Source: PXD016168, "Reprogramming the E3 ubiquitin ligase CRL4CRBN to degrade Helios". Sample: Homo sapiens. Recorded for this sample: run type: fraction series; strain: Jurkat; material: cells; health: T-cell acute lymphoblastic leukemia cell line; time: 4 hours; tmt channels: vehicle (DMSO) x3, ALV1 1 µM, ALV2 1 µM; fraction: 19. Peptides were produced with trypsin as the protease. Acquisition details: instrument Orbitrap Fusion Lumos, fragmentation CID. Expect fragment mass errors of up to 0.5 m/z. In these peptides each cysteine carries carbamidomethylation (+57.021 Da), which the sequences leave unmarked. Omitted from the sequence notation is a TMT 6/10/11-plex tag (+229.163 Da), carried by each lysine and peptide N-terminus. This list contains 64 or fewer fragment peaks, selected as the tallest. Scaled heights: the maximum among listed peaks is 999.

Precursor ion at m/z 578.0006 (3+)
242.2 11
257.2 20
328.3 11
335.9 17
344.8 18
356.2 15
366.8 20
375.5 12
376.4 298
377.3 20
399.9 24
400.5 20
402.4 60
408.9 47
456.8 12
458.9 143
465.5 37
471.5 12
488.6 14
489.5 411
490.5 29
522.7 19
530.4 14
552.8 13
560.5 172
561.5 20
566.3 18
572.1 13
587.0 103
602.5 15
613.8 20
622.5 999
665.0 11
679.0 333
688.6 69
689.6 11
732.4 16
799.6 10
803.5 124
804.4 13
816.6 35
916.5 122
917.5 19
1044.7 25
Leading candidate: DAMNAAIQQAIK (99%)
Modifications: only the fixed ones
Precursor mass error: +2.6 ppm
Matched intensity: 90%
Backbone bonds with an ion: 6 of 11
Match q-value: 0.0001
Neutral mass: 1730.980 Da
Order not shown by the fragments: D1-A6
Peak identities: {"376.4": "y1", "377.3": "y1 isotope", "402.4": "b6 2+", "408.9": "y5 2+", "458.9": "b7 2+", "465.5": "y6 2+", "489.5": "y2", "490.5": "y2 isotope", "560.5": "y3", "561.5": "y3 isotope", "587.0": "b9 2+", "622.5": "b10 2+", "679.0": "b11 2+", "688.6": "y4", "689.6": "y4 isotope", "803.5": "b6", "804.4": "b6 isotope", "816.6": "y5", "916.5": "b7", "917.5": "b7 isotope", "1044.7": "b8"}